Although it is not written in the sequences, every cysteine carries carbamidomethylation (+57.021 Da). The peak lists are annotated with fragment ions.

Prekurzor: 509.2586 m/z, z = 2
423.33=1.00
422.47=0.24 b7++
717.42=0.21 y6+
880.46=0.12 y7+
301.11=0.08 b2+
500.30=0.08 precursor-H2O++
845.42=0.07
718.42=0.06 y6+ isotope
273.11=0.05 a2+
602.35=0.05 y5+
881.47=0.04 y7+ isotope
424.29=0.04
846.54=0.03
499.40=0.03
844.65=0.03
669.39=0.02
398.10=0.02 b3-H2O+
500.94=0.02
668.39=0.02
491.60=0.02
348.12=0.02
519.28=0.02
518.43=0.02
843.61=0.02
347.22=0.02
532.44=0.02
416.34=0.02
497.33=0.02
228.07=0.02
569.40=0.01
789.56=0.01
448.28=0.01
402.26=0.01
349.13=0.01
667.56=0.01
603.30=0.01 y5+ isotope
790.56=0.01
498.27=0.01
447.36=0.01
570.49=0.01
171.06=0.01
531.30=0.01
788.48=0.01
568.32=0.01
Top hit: HYDSLLNR
P(correct): 99%
Formula: C44H68N14O14
Precursor error: -1.3 ppm
Intensity explained: 38%
Bonds covered: 4 of 7
Protein's organism: Thermaerobacillus caldiproteolyticus
Order not shown by the fragments: S4-N7

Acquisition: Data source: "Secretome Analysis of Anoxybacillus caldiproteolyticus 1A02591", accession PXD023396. The sample originates from Thermaerobacillus caldiproteolyticus. Experimental condition: strain: 1A02591; material: culture supernatant (secretome); medium: casein medium (0.3% casein, 0.2% yeast extract, artificial seawater, pH 7.5); time: 12 h growth at 55°C; extract: TCA/acetone precipitated proteins, trypsin digest; genome: JAEILW000000000. Proteins were digested with trypsin. MS2 spectra: CID, acquired on LTQ Orbitrap Elite. The fragment scans are low resolution (about ±0.5 m/z).